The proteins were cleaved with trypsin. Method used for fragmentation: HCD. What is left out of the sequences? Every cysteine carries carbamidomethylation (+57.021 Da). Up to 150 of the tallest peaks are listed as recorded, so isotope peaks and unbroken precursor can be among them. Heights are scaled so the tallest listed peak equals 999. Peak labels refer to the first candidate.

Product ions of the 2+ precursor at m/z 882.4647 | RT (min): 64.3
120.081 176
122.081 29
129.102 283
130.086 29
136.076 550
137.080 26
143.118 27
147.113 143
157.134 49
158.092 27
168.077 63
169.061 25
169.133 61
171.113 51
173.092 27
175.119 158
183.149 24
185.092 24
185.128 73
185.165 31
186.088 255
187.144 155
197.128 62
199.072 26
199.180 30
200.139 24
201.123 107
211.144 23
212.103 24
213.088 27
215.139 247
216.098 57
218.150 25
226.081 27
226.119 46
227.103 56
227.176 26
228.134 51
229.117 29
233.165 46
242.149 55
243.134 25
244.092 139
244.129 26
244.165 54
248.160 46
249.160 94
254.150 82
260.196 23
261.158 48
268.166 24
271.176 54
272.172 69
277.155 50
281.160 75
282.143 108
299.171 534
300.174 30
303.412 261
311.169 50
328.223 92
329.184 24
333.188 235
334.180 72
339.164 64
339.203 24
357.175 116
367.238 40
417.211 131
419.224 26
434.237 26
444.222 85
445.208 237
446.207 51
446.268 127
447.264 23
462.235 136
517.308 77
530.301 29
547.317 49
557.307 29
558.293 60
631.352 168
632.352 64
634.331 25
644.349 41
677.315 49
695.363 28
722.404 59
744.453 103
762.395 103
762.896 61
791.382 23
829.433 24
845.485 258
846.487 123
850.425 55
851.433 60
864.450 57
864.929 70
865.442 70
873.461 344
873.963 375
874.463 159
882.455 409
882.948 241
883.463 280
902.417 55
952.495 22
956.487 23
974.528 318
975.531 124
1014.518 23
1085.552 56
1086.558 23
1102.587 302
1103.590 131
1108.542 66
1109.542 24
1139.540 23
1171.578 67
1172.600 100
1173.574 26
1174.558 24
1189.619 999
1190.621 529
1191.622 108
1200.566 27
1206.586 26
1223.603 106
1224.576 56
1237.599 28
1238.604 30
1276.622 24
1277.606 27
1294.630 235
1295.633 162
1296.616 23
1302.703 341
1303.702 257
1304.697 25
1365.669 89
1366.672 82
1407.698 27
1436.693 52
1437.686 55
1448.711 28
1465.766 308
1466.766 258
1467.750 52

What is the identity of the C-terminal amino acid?
Arginine (R)

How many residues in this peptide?
Peptide length = 16 residues.

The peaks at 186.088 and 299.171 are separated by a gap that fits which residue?
Observed 113.083, residue mass 113.084, matched to leucine or isoleucine (L/I).

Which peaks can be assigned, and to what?
175.119  y1 +R
333.188  y3 +SA
446.268  y4 +I
517.308  y5 +A
631.352  y6 +N
845.485  y8 +TL
974.528  y9 +E
1102.587  y10 +Q
1189.619  y11 +S
1302.703  y12 +L
1465.766  y13 +Y
186.088  b2 +QG
299.171  b3 +I
462.235  b4 +Y
1085.552  y10-NH3
1172.600  y11-NH3
168.077  b2-H2O
169.061  b2-NH3
281.160  b3-H2O
282.143  b3-NH3
444.222  b4-H2O
445.208  b4-NH3
557.307  b5-H2O
558.293  b5-NH3
158.092  a2
271.176  a3
434.237  a4
873.461  precursor-H2O 2+
143.118  int(GI-CO)
157.134  int(AI-CO)
171.113  int(GI)
185.128  int(AI)
187.144  int(TL-CO)
197.128  int(TL-H2O)
200.139  int(LN-CO)
201.123  int(LS)
215.139  int(TL)
216.098  int(SQ)
228.134  int(LN)
249.160  int(IY-CO)
277.155  int(IY)
329.184  int(LSQ)
447.264  int(GIYL)
136.076  imm. Y
137.080  imm. Y isotope
300.174  b3 isotope
632.352  y6 isotope
846.487  y8 isotope
873.963  precursor-H2O 2+ isotope
874.463  precursor-H2O 2+ 2nd isotope
975.531  y9 isotope
1086.558  y10-NH3 isotope
1103.590  y10 isotope
1190.621  y11 isotope
1191.622  y11 2nd isotope
1303.702  y12 isotope
1304.697  y12 2nd isotope
1466.766  y13 isotope

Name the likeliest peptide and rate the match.
QGIYLSQETLNAISAR
Certainty: 99%

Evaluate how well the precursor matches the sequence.
Using the theoretical m/z of 882.4680, one obtains an error of -3.7 ppm.